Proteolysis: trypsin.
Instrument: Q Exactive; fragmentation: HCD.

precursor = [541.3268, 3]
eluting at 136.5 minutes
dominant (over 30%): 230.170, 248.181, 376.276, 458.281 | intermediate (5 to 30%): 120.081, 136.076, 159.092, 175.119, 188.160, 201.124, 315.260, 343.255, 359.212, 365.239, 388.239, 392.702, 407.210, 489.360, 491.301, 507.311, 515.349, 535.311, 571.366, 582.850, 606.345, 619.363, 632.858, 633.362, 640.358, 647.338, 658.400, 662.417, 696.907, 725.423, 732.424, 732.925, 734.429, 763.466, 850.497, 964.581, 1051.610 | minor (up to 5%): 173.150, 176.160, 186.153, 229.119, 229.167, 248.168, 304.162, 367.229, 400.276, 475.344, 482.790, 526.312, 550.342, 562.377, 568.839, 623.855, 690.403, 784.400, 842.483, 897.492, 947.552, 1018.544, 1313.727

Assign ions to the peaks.
- immonium F, 120.08
- tag ion, 230.17
- a1, 315.26
- b1, 343.26
- y1, 376.28
- b2, 458.28
- y6(2+), 482.79
- y2-NH3, 515.35
- y7(2+), 526.31
- b3, 571.37
- y8(2+), 582.85
- b9(2+), 623.86
- b4, 658.40
- y3-NH3, 662.42
- y4-NH3, 763.47
- b6, 842.48
- y5-NH3, 850.50
- y6-NH3, 947.55
- y6, 964.58
- y7, 1051.61

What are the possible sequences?
1. [TMT6plex]-IDISPSTFRK[TMT6plex]	99%